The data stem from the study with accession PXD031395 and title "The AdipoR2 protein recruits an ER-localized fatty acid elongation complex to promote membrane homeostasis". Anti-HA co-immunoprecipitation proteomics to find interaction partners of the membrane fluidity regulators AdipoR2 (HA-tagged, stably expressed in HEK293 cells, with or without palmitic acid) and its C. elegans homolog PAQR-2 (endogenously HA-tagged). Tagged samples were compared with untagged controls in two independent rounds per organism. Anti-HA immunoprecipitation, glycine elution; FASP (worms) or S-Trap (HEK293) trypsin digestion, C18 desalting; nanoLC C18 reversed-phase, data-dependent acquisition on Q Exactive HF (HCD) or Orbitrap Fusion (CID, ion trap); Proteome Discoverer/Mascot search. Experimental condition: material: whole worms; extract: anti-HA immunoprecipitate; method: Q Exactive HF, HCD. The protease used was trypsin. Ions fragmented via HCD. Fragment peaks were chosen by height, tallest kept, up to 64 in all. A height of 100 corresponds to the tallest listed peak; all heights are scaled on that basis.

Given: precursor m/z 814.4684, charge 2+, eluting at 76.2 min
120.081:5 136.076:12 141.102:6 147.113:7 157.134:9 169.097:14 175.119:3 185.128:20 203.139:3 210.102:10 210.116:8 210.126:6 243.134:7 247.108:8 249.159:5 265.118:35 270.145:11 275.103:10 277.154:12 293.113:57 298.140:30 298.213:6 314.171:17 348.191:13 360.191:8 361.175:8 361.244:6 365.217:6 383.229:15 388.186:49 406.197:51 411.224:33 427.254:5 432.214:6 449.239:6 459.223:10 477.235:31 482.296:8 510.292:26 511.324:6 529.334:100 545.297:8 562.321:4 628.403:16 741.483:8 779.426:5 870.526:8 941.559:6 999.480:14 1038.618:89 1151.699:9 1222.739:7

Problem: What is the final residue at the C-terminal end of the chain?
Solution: K (lysine).

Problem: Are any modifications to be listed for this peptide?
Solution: No reportable modification.

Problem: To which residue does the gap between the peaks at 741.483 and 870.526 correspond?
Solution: The difference is 129.043, which corresponds to glutamate (E), residue mass 129.043.

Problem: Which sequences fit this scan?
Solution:
- EYLALPAEIVPATIK | firm, 99%

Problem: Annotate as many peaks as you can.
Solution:
529.334: y5
1038.618: y10
293.113: b2
406.197: b3
388.186: b3-H2O
265.118: a2
411.224: int LPAE
477.235: b4
298.140: int PAE
510.292: int PAEIV
185.128: int LA
314.171: int AEI
628.403: y6
383.229: int PATI
169.097: int PA
348.191: int YLA
136.076: imm Y
277.154: int YL
270.145: int PAT
459.223: b4-H2O
275.103: b2-H2O
157.134: int LA-CO
1151.699: y11
741.483: y7
870.526: y8
1222.739: y12
243.134: int EI
147.113: y1
511.324: y5-H2O
298.213: int LAL
449.239: a4
941.559: y9
141.102: int PA-CO
361.244: y3
427.254: y8-NH3 2+
249.159: int YL-CO

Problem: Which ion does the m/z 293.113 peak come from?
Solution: The peak at m/z 293.113 is the ion b2, which here means the first 2 residues (EY), charge 1+.

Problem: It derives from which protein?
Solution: Plectin/eS10 N-terminal domain-containing protein (rps-10, O01869, Caenorhabditis elegans), residues 79 to 93.

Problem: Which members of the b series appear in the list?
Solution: b2, b3 and b4.

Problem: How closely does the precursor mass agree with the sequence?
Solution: Error in ppm: -0.6 (calculated m/z 814.4689).